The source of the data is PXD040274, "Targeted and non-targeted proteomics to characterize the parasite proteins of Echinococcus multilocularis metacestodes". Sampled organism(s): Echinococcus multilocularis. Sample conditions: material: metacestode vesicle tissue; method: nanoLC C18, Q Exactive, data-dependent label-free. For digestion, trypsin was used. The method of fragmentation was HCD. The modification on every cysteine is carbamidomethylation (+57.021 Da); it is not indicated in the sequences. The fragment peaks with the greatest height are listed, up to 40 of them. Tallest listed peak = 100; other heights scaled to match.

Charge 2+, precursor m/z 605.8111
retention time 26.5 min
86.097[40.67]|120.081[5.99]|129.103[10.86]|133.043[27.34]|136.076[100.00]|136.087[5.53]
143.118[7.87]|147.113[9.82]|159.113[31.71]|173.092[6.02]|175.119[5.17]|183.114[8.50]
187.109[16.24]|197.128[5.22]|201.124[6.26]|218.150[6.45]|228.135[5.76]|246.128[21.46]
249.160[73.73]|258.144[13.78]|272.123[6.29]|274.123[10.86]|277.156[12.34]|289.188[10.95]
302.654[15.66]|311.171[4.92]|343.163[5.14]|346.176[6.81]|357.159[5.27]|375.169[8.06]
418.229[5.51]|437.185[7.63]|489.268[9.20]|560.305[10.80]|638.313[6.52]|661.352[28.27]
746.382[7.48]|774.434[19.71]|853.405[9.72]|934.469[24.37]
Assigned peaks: y_1 +K (147.113) | y_2 +A (218.150) | y_3 +A (289.188) | y_4 +E (418.229) | y_5 +A (489.268) | y_6 +A (560.305) | y_7 +T (661.352) | y_8 +L (774.434) | y_9 +C (934.469) | b_2 +YL (277.156) | b_3 +C (437.185) | y_1-H2O (129.103) | y_2-NH3 (201.124) | a_2 (249.160) | internal TA (173.092) | internal LC-CO (246.128) | internal AAE (272.123) | internal LC (274.123) | internal AAEA (343.163) | internal CLT-H2O (357.159) | internal CLT (375.169) | Imm-L/I (86.097) | Imm-C(cam) (133.043) | Imm-Y (136.076)
Rank 1: YLCLTAAEAAK
How sure: 99%
Mods: only the fixed ones | Calculated mass: 1209.6064 Da | Matched intensity: 75% | Bond coverage: 9 of 10 | Protein match: 6-phosphogluconate dehydrogenase, decarboxylating (EmuJ_000846400, A0A068Y8L0) | Residues: 210-220 | Protein's organism: Echinococcus multilocularis | Observed mass: 1209.608 Da | Order not fixed by the main ion series: Y1-L2